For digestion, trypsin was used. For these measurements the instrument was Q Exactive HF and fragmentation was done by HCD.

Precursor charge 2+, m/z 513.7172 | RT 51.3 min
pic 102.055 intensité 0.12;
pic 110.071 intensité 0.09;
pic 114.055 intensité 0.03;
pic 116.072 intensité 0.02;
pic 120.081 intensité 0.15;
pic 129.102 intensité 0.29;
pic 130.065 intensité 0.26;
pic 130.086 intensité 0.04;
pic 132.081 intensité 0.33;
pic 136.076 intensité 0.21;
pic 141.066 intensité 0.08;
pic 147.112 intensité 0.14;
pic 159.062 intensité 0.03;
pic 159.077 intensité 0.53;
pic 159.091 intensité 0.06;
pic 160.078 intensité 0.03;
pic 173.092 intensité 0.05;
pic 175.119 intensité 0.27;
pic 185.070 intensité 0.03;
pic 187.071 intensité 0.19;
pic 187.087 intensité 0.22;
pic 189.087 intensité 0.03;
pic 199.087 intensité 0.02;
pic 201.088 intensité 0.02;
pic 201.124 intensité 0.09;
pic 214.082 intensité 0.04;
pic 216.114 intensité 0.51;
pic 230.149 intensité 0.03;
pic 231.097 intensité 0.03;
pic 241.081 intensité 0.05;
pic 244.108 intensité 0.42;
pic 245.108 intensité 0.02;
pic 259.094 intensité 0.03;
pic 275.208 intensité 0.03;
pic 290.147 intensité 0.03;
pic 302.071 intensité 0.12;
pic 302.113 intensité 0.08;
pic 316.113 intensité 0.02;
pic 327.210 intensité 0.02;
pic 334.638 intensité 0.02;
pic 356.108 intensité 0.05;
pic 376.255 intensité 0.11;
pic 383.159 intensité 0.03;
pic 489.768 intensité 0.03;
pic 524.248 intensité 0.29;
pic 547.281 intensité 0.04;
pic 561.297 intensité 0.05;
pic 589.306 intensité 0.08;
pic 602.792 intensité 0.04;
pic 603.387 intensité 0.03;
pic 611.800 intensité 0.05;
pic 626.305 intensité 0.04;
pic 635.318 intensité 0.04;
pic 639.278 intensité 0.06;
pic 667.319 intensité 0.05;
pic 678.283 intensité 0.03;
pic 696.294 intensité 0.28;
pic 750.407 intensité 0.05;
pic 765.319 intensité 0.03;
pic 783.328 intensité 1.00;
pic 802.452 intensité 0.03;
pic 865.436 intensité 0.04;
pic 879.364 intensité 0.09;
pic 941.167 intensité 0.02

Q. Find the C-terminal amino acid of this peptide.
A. Residue: arginine (R).

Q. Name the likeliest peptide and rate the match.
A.
1. GWSGDSFDR | 0.99

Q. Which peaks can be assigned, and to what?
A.
  175.119 y1+
  290.147 y2+
  524.248 y4+
  639.278 y5+
  696.294 y6+
  783.328 y7+
  244.108 b2+
  678.283 y6-H2O+
  765.319 y7-H2O+
  383.159 y7-H2O++
  216.114 a2+
  120.081 imm(F)
  159.091 imm(W)

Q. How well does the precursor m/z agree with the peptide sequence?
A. -0.4 ppm, based on a calculated m/z of 513.7174.

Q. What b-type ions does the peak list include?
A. b2.